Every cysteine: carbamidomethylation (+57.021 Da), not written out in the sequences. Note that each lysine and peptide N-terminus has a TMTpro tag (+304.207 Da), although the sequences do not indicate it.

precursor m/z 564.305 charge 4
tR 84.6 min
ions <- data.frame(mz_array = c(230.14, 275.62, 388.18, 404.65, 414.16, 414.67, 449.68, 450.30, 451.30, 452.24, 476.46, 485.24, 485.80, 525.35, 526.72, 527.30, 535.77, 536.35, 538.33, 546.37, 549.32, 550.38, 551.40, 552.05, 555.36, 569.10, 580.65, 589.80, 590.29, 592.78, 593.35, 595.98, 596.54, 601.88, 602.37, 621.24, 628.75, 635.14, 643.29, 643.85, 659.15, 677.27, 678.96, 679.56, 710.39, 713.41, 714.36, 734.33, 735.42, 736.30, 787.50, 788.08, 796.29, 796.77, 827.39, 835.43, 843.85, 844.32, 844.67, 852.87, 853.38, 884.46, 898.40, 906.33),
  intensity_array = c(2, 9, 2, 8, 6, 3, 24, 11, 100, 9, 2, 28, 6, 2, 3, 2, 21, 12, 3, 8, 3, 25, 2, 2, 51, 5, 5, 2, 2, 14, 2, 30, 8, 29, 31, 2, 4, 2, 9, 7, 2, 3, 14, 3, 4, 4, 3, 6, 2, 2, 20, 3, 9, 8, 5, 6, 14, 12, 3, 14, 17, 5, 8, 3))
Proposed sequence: GFGFNAATGEYGDLVK
Posterior probability: 0.99
Formula: C91[13C]14H158N20[15N]4O30; Calculated monoisotopic mass: 2253.1927 Da; Intensity explained: 56%; Backbone bonds with an ion: 9 of 15; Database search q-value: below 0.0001; Organism: Streptomyces formicae; Observed mass: 2253.191 Da
Fragment ions:
| m/z | ion |
|---|---|
| 275.62 | y2++ |
| 451.30 | y1+ |
| 452.24 | y1+ iso1 |
| 485.24 | b7++ |
| 535.77 | b8++ |
| 538.33 | a3+ |
| 550.38 | y2+ |
| 551.40 | y2+ iso1 |
| 555.36 | b9-H2O++ |
| 592.78 | y8++ |
| 643.29 | y9++ |
| 678.96 | y10++ |
| 710.39 | b11++ |
| 713.41 | b4+ |
| 787.50 | b13-H2O++ |
| 796.29 | b13++ |
| 827.39 | b5+ |
| 835.43 | y5+ |
| 843.85 | b14-H2O++ |
| 853.38 | b14++ |
| 898.40 | b6+ |

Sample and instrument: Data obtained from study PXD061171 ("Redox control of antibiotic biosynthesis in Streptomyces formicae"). The sample material stems from Streptomyces formicae. Sample details: material: whole-cell biomass; medium: SFM agar; time: 5 days growth. Digestion: trypsin. Data were collected with CID fragmentation on Orbitrap Eclipse. The fragment scans are low resolution (about ±0.5 m/z).